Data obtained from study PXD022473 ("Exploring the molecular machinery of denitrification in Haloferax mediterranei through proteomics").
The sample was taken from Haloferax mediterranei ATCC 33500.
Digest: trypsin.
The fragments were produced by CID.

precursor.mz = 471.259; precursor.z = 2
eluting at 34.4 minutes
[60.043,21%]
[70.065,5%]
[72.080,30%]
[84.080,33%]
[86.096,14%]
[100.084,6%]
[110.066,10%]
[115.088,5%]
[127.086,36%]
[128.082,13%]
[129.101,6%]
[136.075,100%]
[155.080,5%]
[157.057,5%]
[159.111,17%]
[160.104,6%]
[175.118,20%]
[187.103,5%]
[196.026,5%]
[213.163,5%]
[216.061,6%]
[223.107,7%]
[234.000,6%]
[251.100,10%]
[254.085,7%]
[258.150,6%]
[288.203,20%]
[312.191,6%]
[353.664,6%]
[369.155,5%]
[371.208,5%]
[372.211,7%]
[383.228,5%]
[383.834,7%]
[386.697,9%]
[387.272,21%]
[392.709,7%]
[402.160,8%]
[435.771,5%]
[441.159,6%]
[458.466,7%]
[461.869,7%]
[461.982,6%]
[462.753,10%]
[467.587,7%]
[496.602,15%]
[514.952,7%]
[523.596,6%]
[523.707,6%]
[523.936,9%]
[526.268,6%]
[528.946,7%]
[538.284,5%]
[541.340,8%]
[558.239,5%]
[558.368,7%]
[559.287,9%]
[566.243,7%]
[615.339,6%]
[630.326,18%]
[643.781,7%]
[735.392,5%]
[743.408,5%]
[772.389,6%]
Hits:
1. [+27.9949]-AVIAAQANR, 25%
Measured neutral mass: 940.503 Da
Interpreted peaks: immonium V at 72.080, y1 at 175.118, y6 at 630.326, immonium L/I at 86.096, precursor-17^2 at 462.753, y5 at 559.287, y7^2 at 372.211, b3 at 312.191, b4 at 383.228, y7 at 743.408